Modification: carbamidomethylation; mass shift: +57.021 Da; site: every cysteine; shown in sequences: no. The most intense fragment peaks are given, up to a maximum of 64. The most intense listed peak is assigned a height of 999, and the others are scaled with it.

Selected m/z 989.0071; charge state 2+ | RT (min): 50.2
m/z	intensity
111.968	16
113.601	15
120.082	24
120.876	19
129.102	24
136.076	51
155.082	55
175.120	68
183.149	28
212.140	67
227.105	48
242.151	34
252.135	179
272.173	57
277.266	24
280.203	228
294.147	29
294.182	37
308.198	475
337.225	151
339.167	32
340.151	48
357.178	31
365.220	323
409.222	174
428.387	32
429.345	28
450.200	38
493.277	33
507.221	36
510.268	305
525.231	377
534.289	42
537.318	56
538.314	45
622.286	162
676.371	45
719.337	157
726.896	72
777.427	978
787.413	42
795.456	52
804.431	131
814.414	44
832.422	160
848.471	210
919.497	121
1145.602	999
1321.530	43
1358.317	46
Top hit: (-17.03)-QDLQGPPLPEAAPGITSFR [99%]
Formula: C89H137N23O28 | Monoisotopic mass: 1976.0003 Da | Matched intensity: 81% | Cleavages seen: 11 of 18
Marked peaks: imm F 120.082, int. GP 155.082, y1 175.120, int. PE 227.105, int. LQ 242.151, int. GPP 252.135, int. PPL 308.198, b3 340.151, int. DLQ 357.178, int. GPPL 365.220, y3 409.222, b4-18 450.200, b5-18 507.221, y4 510.268, b5 525.231, b6 622.286, b7 719.337, y14^2 726.896, y7 777.427, a8 804.431, b8-18 814.414, b8 832.422, y8 848.471, y9 919.497, y11 1145.602

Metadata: The sample analysed here came from Homo sapiens. Enzymatic digestion was performed using trypsin. The experiment used HCD for fragmentation.